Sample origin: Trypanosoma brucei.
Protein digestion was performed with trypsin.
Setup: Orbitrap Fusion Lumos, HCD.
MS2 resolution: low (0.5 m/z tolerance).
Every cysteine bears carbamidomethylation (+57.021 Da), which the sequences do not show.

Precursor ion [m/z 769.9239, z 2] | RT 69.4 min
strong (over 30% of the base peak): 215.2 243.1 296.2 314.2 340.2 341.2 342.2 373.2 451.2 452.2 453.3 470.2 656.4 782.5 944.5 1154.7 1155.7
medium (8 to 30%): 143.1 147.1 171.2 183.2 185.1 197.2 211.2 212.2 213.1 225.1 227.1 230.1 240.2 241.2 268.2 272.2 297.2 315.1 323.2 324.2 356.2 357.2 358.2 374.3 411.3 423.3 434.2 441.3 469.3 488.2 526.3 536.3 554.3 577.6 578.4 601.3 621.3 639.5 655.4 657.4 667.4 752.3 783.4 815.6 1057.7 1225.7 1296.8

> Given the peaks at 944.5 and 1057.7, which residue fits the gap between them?
Peak-to-peak difference 113.2; matches leucine or isoleucine (L/I), residue mass 113.1.

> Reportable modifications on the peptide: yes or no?
Modifications to report: none.

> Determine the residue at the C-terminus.
Lysine, symbol K.

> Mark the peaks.
- 147.1: y1 +K
- 373.2: y3 +PE
- 488.2: y4 +D
- 601.3: y5 +L
- 815.6: y7 +TL
- 944.5: y8 +E
- 1057.7: y9 +L
- 1154.7: y10 +P
- 1225.7: y11 +A
- 1296.8: y12 +A
- 243.1: b2 +EI
- 314.2: b3 +A
- 356.2: y3-NH3
- 470.2: y4-H2O
- 225.1: b2-H2O
- 296.2: b3-H2O
- 215.2: a2
- 374.3: y3 13C
- 1155.7: y10 13C

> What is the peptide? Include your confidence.
#1 EIAAPLETLLDPEK (99%)

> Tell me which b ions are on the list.
b2 and b3.

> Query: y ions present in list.
y1, y3, y4, y5, y7, y8, y9, y10, y11 and y12.